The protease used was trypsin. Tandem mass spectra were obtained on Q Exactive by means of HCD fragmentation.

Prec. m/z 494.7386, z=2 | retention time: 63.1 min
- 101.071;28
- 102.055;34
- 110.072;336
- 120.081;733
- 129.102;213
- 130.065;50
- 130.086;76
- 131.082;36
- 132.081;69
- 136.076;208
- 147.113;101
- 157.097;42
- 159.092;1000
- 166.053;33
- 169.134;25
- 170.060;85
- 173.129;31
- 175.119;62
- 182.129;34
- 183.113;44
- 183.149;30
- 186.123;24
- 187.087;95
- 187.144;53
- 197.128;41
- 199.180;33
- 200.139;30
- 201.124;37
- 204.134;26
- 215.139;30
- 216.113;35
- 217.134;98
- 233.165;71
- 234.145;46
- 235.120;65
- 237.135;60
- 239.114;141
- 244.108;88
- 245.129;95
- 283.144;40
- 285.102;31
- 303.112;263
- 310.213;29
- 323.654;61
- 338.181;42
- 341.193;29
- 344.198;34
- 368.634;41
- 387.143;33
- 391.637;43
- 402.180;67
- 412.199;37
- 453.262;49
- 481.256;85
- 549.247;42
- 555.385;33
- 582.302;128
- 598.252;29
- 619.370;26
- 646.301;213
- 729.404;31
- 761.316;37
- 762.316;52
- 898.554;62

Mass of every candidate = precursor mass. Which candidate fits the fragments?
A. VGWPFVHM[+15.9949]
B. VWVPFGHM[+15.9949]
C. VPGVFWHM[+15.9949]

Answer: A
b and y ions matched in the spectrum: 7 for A, 2 for B and 3 for C.

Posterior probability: 95%
Interpreted peaks:
- y1, 166.05
- y2, 303.11
- y3, 402.18
- y4, 549.25
- y5, 646.30
- y5^2+, 323.65
- b2, 157.10
- y1-CH4SO, 102.06
- y2-CH4SO, 239.11
- y2-H2O, 285.10
- y3-CH4SO, 338.18
- y5-CH4SO, 582.30
- a2, 129.10
- GW-CO internal, 216.11
- PF-CO internal, 217.13
- VH internal, 237.14
- GW internal, 244.11
- PF internal, 245.13
- PFV internal, 344.20
- PFVH internal, 481.26
- imm(H), 110.07
- imm(F), 120.08
- imm(W), 159.09